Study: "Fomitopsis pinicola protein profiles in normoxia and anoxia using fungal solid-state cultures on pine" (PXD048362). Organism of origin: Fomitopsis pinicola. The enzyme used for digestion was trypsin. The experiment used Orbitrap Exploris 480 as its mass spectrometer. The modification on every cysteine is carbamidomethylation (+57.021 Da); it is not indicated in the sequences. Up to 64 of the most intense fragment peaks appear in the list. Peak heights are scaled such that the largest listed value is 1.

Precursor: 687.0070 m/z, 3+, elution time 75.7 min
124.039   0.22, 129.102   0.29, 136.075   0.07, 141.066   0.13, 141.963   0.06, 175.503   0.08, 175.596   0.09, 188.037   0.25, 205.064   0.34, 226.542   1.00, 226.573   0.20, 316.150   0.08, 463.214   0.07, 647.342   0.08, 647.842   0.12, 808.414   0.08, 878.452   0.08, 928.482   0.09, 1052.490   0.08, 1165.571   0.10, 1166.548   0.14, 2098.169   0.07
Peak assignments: 808.414 (y7), 1052.490 (y9), 1165.571 (y10), 647.342 (y11(2+)), 878.452 (y15(2+)), 205.064 (b2), 129.102 (y1-18), 141.066 (b2-64), 316.150 (internal-VTD), 136.075 (imm. Y), 647.842 (y11(2+)+i)
Candidate peptides:
1. GM(+15.99)VTDVFKLEDYQAALDK - 0.90
Chemical formula: C91H143N21O31S | Precursor error: +0.6 ppm | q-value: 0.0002